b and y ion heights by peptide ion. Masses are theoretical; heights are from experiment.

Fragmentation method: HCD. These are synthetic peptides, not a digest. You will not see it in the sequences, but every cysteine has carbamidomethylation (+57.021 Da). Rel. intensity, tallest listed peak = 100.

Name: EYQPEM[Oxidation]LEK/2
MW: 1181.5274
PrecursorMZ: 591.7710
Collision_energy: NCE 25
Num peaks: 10
147.113 3 y1
293.113 3 b2
381.689 10 y6++
389.239 2 y3
421.172 7 b3
445.718 2 y7++
536.275 2 y4
665.317 2 y5
762.370 100 y6
890.429 9 y7

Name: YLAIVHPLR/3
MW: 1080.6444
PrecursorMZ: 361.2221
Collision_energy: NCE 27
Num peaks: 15
175.119 14 y1
193.132 4 y3++
261.661 48 y4++
277.155 10 b2
288.203 4 y2
311.195 30 y5++
348.192 3 b3
367.737 16 y6++
385.256 100 y3
403.256 46 y7++
459.798 10 y8++
522.315 67 y4
621.383 55 y5
734.467 11 y6
805.504 4 y7

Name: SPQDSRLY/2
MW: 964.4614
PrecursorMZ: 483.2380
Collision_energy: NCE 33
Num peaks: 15
182.081 9 y1
185.092 22 b2
295.165 3 y2
313.151 3 b3
336.159 4 b6++
392.701 1 b7++
428.178 3 b4
439.722 100 y7++
451.266 4 y3
538.298 67 y4
653.325 82 y5
671.311 5 b6
781.384 99 y6
784.395 2 b7
878.437 8 y7

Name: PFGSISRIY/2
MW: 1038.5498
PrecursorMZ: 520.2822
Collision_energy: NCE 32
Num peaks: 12
182.081 3 y1
245.128 14 b2
302.150 5 b3
373.203 3 b7++
389.182 3 b4
429.745 1 b8++
451.266 1 y3
538.298 10 y4
651.382 7 y5
738.414 11 y6
795.436 100 y7
942.504 67 y8

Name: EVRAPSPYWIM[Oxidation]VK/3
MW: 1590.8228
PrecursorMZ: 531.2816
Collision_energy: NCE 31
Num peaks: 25
147.113 8 y1
246.181 8 y2
277.158 3 b5++
320.674 3 b6++
346.694 6 y5++
369.201 15 b7++
385.219 5 b3
393.217 26 y3
450.732 1 b8++
456.257 11 b4
476.752 26 y7++
506.301 42 y4
543.772 3 b9++
553.309 2 b5
604.313 19 y10++
640.341 100 b6
682.363 5 y11++
692.380 90 y5
731.897 2 y12++
737.394 1 b7
855.443 31 y6
900.457 23 b8
952.496 14 y7
1039.528 2 y8
1086.537 2 b9

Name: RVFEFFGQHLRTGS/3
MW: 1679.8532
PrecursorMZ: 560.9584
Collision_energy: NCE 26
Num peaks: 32
106.050 8 y1
163.071 7 y2
256.177 2 b2
264.119 5 y3
266.648 2 b4++
335.685 100 y6++
340.182 4 b5++
399.714 12 y7++
403.245 4 b3
413.716 10 b6++
420.220 43 y4
428.225 47 y8++
442.227 11 b7++
501.759 26 y9++
506.256 4 b8++
532.288 86 b4
533.304 96 y5
574.785 80 b9++
575.294 76 y10++
631.327 20 b10++
670.363 75 y6
679.356 74 b5
709.378 11 b11++
713.349 3 y12++
762.883 7 y13++
788.413 7 b13++
798.422 13 y7
826.425 26 b6
855.443 29 y8
883.446 19 b7
1002.512 5 y9
1011.505 39 b8